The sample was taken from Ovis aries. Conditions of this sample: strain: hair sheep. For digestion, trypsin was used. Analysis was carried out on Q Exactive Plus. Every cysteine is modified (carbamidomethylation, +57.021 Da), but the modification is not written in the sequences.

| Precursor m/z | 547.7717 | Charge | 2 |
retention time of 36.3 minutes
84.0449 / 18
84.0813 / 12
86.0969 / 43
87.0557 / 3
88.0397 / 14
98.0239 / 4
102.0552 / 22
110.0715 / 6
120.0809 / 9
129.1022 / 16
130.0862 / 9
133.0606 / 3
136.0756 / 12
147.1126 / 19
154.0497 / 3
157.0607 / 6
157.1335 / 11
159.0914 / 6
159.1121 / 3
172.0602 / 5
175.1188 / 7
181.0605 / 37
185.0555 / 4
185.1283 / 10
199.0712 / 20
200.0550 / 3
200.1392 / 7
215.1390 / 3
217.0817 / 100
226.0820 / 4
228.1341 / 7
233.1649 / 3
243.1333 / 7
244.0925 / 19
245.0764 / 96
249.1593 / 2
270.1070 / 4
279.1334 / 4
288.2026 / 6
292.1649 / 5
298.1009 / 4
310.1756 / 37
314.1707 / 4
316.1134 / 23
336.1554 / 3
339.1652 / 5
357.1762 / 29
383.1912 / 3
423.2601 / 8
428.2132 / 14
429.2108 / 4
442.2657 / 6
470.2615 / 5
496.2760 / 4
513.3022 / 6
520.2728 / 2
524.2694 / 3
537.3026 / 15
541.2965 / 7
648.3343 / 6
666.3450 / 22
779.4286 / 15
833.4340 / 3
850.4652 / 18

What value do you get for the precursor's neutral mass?
1093.529 Da, from (m/z − 1.00728) × 2.

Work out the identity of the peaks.
m/z 84.0449: imm. E-H2O
m/z 84.0813: imm. K-NH3
m/z 86.0969: imm. L/I
m/z 87.0557: imm. N
m/z 88.0397: a1
m/z 102.0552: imm. E
m/z 129.1022: y1-H2O
m/z 130.0862: y1-NH3
m/z 136.0756: imm. Y
m/z 147.1126: y1
m/z 157.1335: int(AL-CO)
m/z 185.1283: int(AL)
m/z 200.1392: int(NI-CO)
m/z 215.1390: int(LE-CO)
m/z 217.0817: a2
m/z 226.0820: int(EN-H2O)
m/z 228.1341: int(NI)
m/z 243.1333: int(LE)
m/z 244.0925: int(EN)
m/z 245.0764: b2
m/z 292.1649: y2-H2O
m/z 298.1009: b3-H2O
m/z 310.1756: y2
m/z 314.1707: int(EAL)
m/z 316.1134: b3
m/z 339.1652: int(LEN-H2O)
m/z 357.1762: int(LEN)
m/z 423.2601: y3
m/z 428.2132: int(ALEN)
m/z 470.2615: int(LENI)
m/z 520.2728: y4-NH3
m/z 537.3026: y4
m/z 648.3343: y5-H2O
m/z 666.3450: y5
m/z 779.4286: y6
m/z 833.4340: y7-NH3
m/z 850.4652: y7

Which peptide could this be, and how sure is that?
DEALENIYK
Reliability: 99%
Other contenders: none found

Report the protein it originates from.
Tubulin polymerization promoting protein family member 2 (TPPP2, A0AC11EGC5), residues 154 to 162 (other genes whose proteins hold it: 1).